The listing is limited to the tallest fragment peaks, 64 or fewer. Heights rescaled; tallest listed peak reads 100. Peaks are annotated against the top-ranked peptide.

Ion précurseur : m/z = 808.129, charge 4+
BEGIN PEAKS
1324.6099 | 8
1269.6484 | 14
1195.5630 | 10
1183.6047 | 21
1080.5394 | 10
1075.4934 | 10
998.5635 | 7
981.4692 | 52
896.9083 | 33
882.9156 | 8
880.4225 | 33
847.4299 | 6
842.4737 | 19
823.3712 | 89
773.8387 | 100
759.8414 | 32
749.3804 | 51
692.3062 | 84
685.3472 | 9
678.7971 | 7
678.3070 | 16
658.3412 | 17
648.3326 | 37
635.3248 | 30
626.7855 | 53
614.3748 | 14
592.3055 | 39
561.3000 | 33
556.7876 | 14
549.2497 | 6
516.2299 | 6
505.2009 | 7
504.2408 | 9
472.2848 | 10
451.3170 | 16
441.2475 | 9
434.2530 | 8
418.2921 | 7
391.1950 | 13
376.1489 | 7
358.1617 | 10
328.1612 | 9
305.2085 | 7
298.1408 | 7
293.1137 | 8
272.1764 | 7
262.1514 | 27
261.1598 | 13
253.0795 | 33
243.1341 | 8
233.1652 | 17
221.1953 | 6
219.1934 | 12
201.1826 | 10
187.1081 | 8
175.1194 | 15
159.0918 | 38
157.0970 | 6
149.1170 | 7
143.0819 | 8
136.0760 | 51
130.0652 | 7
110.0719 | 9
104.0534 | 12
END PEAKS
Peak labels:
y1 +R	175.1194
y2 +S	262.1514
y3 +E	391.1950
y5 +GI	561.3000
y6 +S	648.3326
y7 +T	749.3804
y8 +M	880.4225
y9 +T	981.4692
y10 +V	1080.5394
y11 +D	1195.5630
y12 +E	1324.6099
b1 +(+304.21)-E	434.2530
b3 +SH	658.3412
b6^2+ +PHD	504.2408
b8^2+ +MN	626.7855
b9^2+ +M	692.3062
b10^2+ +Y	773.8387
b10^3+	516.2299
b11^2+ +V	823.3712
b11^3+	549.2497
b12^2+ +F	896.9083
b15^2+ +IED	1075.4934
internal FI-CO	233.1652
internal IE	243.1341
internal FI	261.1598
internal IED	358.1617
imm. M	104.0534
imm. H	110.0719
imm. Y	136.0760
Best candidate: (+304.21)-ESHPHDMNMYVFIEDVTMTSGIESR (prob. 99%)
Formula: C131[13C]7H213N36[15N]O46S3 | Calculated mass: 3228.4833 Da | Matched intensity: 64% | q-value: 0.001 | Protein match: C-type lectin (C7M84_000901, A0A3R7QW14) | Location: 121-145 | Taxon: Penaeus vannamei | Order not shown by the fragments: S2-H3, P4-D6, M7-N8, G21-I22

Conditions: Organism: Penaeus vannamei. Sample details: material: hepatopancreas; treatment: white spot syndrome virus infection; time: 12 h post infection. The enzyme used for digestion was trypsin. Run on Q Exactive HF.